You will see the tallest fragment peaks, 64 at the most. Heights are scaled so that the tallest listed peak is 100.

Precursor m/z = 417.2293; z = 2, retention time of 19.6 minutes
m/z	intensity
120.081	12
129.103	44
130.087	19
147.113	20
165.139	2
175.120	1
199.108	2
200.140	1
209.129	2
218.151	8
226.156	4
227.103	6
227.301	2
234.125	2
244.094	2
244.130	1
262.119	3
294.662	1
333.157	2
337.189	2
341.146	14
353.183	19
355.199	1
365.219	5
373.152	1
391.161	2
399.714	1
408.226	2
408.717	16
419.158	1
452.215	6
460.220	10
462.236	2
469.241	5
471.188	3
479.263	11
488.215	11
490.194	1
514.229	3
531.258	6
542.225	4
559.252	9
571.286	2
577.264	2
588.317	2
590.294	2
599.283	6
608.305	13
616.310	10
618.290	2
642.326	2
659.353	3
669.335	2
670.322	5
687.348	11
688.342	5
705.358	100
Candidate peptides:
1. KPENFAK	very strong, 99%
Mods: none
Molecular formula: C38H60N10O11
Mass error: -0.3 ppm
Share of listed intensity explained: 88%
Order not shown by the fragments: none
Ions assigned:
m/z 120.081: immonium F
m/z 129.103: y1-H2O
m/z 130.087: y1-NH3
m/z 147.113: y1
m/z 199.108: internal PE-CO
m/z 200.140: y2-H2O
m/z 209.129: b2-NH3
m/z 218.151: y2
m/z 226.156: b2
m/z 227.103: internal PE
m/z 234.125: internal NF-CO
m/z 244.094: internal EN
m/z 262.119: internal NF
m/z 333.157: internal NFA
m/z 337.189: b3-H2O
m/z 341.146: internal PEN
m/z 353.183: y6(2+)
m/z 355.199: b3
m/z 365.219: y3
m/z 373.152: internal ENF-H2O
m/z 391.161: internal ENF
m/z 408.226: parent-H2O(2+)
m/z 408.717: parent-NH3(2+)
m/z 452.215: b4-NH3
m/z 462.236: y4-NH3
m/z 469.241: b4
m/z 479.263: y4
m/z 488.215: internal PENF
m/z 559.252: internal PENFA
m/z 588.317: a5
m/z 590.294: y5-H2O
m/z 599.283: b5-NH3
m/z 608.305: y5
m/z 616.310: b5
m/z 659.353: a6
m/z 669.335: b6-H2O
m/z 670.322: b6-NH3
m/z 687.348: b6
m/z 705.358: y6

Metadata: Material from Arabidopsis thaliana was analysed. Digestion: trypsin. Spectra from Orbitrap Exploris 480, fragmentation method HCD.